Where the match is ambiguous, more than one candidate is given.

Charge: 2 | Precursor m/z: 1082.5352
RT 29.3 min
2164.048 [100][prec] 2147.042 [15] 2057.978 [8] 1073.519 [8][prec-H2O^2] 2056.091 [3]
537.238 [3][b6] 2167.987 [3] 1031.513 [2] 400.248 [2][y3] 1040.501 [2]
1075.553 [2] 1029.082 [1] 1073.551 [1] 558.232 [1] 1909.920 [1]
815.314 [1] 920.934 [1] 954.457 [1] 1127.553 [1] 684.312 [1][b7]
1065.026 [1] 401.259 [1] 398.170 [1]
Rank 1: EGAAHAFAQYNLDQFTPVK[Carbamidomethyl]
Estimated confidence: 15%
Lower-ranked matches: EGAAHAFAQYNLD[Carbamidomethyl]QFTPVK [15%]
Measured neutral mass: 2163.056 Da

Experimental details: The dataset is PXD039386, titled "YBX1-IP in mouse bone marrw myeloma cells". Sample: Mus musculus. Sample details: material: bone marrow myeloma cells; treatment: immunoprecipitation with anti-YBX1 antibody; extract: YBX1 immunoprecipitate, in-gel trypsin digest. Digest: trypsin. Fragment spectra were generated by CID and measured on Q Exactive HF.